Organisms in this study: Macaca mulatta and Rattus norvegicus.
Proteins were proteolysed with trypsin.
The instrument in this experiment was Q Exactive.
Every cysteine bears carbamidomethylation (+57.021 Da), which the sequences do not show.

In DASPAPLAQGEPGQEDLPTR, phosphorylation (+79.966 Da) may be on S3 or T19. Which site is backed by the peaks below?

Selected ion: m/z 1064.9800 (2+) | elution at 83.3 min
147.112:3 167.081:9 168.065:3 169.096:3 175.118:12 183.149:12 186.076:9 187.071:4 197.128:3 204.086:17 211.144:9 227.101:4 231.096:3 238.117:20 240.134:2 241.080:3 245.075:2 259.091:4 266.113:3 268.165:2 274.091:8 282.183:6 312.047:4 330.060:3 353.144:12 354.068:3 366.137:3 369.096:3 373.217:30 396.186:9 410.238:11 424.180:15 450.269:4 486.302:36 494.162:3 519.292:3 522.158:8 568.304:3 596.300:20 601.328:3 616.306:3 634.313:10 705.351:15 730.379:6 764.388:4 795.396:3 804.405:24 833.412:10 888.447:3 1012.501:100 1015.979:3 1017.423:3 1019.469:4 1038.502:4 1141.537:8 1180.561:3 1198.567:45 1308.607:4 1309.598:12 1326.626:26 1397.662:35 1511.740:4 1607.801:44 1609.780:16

The modified residue is S3: DAS[+79.9663]PAPLAQGEPGQEDLPTR. What is seen for y9 at 1012.501, y11 at 1198.567 and y15 at 1607.801 fits S3 and does not fit T19.

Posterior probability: 99%
Peak annotations:
169.10: internal-PA
175.12: y1
183.15: internal-PL-CO
187.07: b2
211.14: internal-PL
227.10: internal-EP
245.08: internal-ED
282.18: internal-APL
353.14: b4-H3PO4
354.07: b3
373.22: y3
410.24: internal-PLAQ
424.18: b5-H3PO4
450.27: internal-PAPLA
486.30: y4
494.16: a5
522.16: b5
596.30: internal-PLAQGE
601.33: y5
634.31: b7-H3PO4
705.35: b8-H3PO4
795.40: y15-H2O²⁺
804.41: y15²⁺
833.41: b9-H3PO4
888.45: y17²⁺
1012.50: y9
1019.47: b11-H3PO4
1141.54: y10
1180.56: y11-H2O
1198.57: y11
1308.61: y12-H2O
1309.60: y12-NH3
1326.63: y12
1397.66: y13
1607.80: y15